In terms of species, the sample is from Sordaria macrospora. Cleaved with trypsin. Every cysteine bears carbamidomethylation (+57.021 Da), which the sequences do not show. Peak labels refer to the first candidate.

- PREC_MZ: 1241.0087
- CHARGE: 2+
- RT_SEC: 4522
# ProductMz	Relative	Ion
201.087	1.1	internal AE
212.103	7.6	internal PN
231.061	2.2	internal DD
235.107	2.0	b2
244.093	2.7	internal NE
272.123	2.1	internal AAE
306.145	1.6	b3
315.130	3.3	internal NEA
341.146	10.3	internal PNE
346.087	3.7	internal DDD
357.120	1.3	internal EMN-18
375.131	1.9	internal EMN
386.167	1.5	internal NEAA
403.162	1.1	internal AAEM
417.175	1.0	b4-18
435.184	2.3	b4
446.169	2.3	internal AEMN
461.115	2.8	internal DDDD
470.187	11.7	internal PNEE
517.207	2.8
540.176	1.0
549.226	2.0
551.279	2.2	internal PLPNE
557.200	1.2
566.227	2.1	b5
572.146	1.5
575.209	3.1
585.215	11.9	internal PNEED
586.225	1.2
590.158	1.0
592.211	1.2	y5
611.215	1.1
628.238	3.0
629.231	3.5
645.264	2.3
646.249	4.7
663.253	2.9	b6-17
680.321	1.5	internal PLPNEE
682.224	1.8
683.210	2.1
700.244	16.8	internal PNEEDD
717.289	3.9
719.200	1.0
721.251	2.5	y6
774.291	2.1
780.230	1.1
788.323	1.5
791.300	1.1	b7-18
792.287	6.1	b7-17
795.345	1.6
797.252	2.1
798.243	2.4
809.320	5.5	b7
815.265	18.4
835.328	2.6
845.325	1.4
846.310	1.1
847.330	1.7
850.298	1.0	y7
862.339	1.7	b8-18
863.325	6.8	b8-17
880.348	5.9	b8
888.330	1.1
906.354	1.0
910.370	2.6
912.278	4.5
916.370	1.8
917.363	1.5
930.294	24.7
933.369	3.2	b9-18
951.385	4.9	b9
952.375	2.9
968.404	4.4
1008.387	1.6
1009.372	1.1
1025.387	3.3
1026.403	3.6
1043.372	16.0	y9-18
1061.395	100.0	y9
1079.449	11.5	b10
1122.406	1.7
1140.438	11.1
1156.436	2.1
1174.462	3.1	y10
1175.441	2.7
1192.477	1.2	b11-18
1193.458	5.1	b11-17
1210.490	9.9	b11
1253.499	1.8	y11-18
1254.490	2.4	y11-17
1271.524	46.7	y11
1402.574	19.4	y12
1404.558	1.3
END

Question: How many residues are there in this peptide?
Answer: Residues: 22.

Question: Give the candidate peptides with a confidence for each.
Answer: YAAEMNEAAQMPLPNEEDDDDL - 99%

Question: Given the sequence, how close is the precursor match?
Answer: The expected m/z is 1241.0071, making the error +1.3 ppm.

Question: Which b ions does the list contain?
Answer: b2, b3, b4, b5, b7, b8, b9, b10 and b11.